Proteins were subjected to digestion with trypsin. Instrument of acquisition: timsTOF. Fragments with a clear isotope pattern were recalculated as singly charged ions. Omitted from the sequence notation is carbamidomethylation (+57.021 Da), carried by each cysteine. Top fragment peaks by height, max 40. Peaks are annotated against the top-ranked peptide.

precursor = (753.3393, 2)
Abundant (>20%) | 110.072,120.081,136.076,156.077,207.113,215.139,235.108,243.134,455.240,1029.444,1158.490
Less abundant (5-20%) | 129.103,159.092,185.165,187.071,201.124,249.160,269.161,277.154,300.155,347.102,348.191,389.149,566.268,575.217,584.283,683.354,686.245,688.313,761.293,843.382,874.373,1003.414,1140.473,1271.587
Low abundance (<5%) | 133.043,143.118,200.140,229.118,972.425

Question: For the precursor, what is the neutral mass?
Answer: Multiplying (m/z − 1.00728) by 2 gives a neutral mass of 1504.664 Da.

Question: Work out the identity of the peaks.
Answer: 156.077 -> y1 | 269.161 -> y2 | 455.240 -> y3 | 584.283 -> y4 | 683.354 -> y5 | 843.382 -> y6 | 972.425 -> y7 | 1029.444 -> y8 | 1158.490 -> y9 | 235.108 -> b2 | 348.191 -> b3 | 566.268 -> y4-H2O | 1140.473 -> y9-H2O | 207.113 -> a2 | 187.071 -> EG internal | 201.124 -> VE-CO internal | 215.139 -> LE-CO internal | 229.118 -> VE internal | 243.134 -> LE internal | 249.160 -> YL-CO internal | 277.154 -> YL internal | 300.155 -> LEG internal | 347.102 -> GEC internal | 389.149 -> ECV internal | 110.072 -> H immonium | 133.043 -> C(cam) immonium | 136.076 -> Y immonium | 159.092 -> W immonium

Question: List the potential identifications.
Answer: AYLEGECVEWLH
P(correct): 0.99

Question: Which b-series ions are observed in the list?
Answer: b2 and b3.

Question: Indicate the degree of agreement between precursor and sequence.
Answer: The error is -1.1 ppm relative to the theoretical m/z of 753.3401.